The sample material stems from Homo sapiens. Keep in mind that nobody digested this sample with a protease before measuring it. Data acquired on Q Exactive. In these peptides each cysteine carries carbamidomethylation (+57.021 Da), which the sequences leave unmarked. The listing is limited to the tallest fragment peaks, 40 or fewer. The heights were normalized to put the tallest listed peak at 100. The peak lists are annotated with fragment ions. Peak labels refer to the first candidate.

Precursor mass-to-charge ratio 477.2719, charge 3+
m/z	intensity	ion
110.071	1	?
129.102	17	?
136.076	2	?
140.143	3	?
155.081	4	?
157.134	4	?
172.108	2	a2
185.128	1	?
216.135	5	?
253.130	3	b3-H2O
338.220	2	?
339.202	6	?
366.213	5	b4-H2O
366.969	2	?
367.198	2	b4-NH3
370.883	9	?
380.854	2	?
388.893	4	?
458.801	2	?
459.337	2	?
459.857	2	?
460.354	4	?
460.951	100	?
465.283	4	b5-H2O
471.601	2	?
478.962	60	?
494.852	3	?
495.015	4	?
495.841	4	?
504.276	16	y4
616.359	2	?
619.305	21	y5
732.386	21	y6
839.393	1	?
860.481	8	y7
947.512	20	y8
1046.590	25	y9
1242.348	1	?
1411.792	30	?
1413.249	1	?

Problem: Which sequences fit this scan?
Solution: QAAIVSKIDSRLE (0.99)

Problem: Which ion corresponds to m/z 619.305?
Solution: That peak, m/z 619.305, is y5: the last 5 residues (DSRLE), charge 1+.

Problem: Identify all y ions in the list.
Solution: y4, y5, y6, y7, y8 and y9.

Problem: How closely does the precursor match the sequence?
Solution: Calculation gives m/z 477.2718, hence an error of +0.2 ppm.